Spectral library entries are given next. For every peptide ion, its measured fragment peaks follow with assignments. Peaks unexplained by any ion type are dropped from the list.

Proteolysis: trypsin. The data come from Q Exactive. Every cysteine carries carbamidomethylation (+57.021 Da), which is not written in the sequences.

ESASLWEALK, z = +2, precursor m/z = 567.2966
84.045 16 Imm-E-H2O
84.081 27 Imm-K-NH3
86.097 100 Imm-L/I
102.055 12 a1
129.103 26 y1-H2O
131.082 10 internal-SA-CO
141.066 8 internal-SA-H2O
147.113 33 y1
159.077 18 internal-SA
189.087 9 a2
199.071 13 b2-H2O
260.197 13 y2
270.109 12 b3-H2O
316.129 14 internal-WE
331.234 25 y3
357.141 11 b4-H2O
387.167 23 internal-WEA
460.277 34 y4
646.357 71 y5
759.443 27 y6
846.473 30 y7
917.507 9 y8
Reliability: 0.99

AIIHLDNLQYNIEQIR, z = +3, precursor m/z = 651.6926
101.070 33 Imm-Q
110.072 43 Imm-H
136.076 100 Imm-Y
157.134 21 a2
175.119 35 y1
242.150 16 internal-LQ
251.150 18 internal-IH
278.115 13 internal-YN
416.261 27 y3
435.274 29 b4
480.220 10 internal-HLDN
545.304 71 y4
548.352 9 b5
658.383 31 y5
663.382 21 b6
749.429 12 a7
755.405 10 y6-NH3
772.433 58 y6
777.428 77 b7
890.505 40 b8
935.492 96 y7
1018.554 13 b9
Reliability: 0.99

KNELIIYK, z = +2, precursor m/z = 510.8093
84.082 100 Imm-K-NH3
86.097 51 Imm-L/I
101.108 6 a1
129.103 56 y1-H2O
130.087 16 y1-NH3
136.076 29 Imm-Y
147.113 29 y1
226.119 5 b2-NH3
227.175 4 internal-LI
243.134 3 internal-EL
244.093 11 internal-NE
292.166 5 y2-H2O
310.177 30 y2
355.162 4 b3-NH3
356.217 4 internal-ELI
357.177 25 internal-NEL
423.261 15 y3
468.245 9 b4-NH3
470.261 15 internal-NELI
485.272 5 b4
536.347 4 y4
570.363 5 a5
581.334 10 b5-NH3
598.356 19 b5
649.430 5 y5
683.450 3 a6
694.418 4 b6-NH3
711.443 9 b6
778.469 4 y6
892.518 15 y7
1020.615 6 parent
Reliability: 0.99

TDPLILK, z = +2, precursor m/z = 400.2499
129.102 89 y1-H2O
130.086 48 y1-NH3
147.112 90 y1
189.087 72 a2
217.082 40 b2
242.186 20 y2-H2O
260.196 100 y2
292.212 18 y5(2+)
324.227 77 internal-PLI
373.280 38 y3
486.364 18 y4
583.416 39 y5
Reliability: 0.99

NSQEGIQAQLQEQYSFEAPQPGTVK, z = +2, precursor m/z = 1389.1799
226.119 5 internal-PQ
258.109 4 internal-QE
315.131 4 internal-QEG
328.163 4 internal-QAQ
330.142 5 b3
355.198 5 internal-PGTV
459.183 5 b4
483.292 11 y5-H2O
499.181 4 b5-NH3
501.304 100 y5
516.207 5 b5
601.295 4 a6
611.281 6 b6-H2O
612.266 5 b6-NH3
629.290 10 b6
726.415 80 y7
797.453 36 y8
811.362 4 b8-NH3
828.389 7 b8
926.497 13 y9
939.426 5 b9-NH3
1069.527 5 b10
1073.563 12 y10
1160.601 32 y11
1323.649 12 y12
1434.687 8 y13-NH3
1451.711 12 y13
1580.758 25 y14
1690.793 4 y15-H2O
1708.817 12 y15
1821.903 30 y16
2021.004 14 y18
2132.043 5 y19-NH3
Reliability: 0.99